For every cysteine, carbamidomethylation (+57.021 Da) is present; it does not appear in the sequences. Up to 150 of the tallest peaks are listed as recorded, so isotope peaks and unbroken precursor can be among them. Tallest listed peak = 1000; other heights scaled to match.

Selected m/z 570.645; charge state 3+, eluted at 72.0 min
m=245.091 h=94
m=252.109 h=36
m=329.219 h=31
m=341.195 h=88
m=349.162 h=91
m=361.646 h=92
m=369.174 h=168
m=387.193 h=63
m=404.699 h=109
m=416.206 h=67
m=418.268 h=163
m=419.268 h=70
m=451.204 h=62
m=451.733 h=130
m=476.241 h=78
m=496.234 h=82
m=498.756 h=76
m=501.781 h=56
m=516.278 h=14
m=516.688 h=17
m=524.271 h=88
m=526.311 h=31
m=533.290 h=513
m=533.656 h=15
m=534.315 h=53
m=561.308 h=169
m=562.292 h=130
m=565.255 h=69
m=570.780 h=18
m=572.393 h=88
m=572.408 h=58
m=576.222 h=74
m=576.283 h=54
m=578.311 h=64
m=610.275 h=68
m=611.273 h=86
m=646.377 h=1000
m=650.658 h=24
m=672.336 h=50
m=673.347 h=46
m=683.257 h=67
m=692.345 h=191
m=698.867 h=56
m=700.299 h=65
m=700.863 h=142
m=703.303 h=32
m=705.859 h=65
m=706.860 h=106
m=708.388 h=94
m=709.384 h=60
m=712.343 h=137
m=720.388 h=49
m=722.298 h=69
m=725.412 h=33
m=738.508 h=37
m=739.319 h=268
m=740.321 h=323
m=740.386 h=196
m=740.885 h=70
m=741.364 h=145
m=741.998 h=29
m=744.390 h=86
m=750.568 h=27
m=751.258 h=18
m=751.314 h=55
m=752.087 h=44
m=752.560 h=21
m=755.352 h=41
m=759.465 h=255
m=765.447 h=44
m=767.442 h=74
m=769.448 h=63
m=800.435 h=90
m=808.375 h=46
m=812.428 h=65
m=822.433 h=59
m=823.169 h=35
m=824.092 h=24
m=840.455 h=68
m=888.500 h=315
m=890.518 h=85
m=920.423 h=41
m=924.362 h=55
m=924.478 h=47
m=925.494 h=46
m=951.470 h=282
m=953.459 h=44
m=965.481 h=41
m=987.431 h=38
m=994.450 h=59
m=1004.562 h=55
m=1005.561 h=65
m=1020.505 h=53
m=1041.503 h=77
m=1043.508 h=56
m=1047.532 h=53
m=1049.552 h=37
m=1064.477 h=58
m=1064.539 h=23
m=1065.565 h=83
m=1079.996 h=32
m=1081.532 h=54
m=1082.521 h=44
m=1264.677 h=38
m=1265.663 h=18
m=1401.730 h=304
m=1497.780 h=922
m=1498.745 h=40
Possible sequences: {"VLPHNFNELIDASIK": "99%"}
Mods: none | Chemical formula: C78H124N20O23 | Explained intensity: 50% | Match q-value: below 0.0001 | Precursor neutral mass: 1708.913 Da | Residues whose order the peaks leave open: V1-L2, H4-N5, A12-K15
Identified fragments: 418.27 [y4] | 533.29 [y5] | 646.38 [y6] | 759.47 [y7] | 888.50 [y8] | 501.78 [y9^2] | 700.86 [y12^2] | 1497.78 [y13] | 561.31 [b5] | 708.39 [b6] | 822.43 [b7] | 951.47 [b8] | 476.24 [b8^2] | 1064.54 [b9] | 329.22 [y3-H2O] | 516.28 [y5-NH3] | 692.35 [y12-NH3^2] | 740.39 [y13-H2O^2] | 1047.53 [b9-NH3] | 524.27 [b9-NH3^2] | 252.11 [HN internal] | 349.16 [PHN internal] | 496.23 [PHNF internal] | 610.28 [PHNFN internal] | 739.32 [PHNFNE internal] | 419.27 [y4+i] | 740.89 [y13-H2O^2+i]

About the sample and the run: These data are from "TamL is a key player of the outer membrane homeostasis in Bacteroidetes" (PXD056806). Taxonomy: Flavobacterium johnsoniae. The study asks what the TamA-like lipoprotein TamL does in the Bacteroidota Flavobacterium johnsoniae, using an IPTG-controlled TamL depletion strain. Cells were grown with IPTG (TamL expressed) or without it (TamL depleted), and outer membrane fractions and outer membrane vesicles were compared by label-free proteomics, with lipidomics and pull-downs as further analyses. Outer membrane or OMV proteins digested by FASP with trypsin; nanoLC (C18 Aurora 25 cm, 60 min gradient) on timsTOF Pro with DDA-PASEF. Recorded for this sample: medium: CYE medium. The digesting enzyme was trypsin. The spectra were recorded on timsTOF Pro.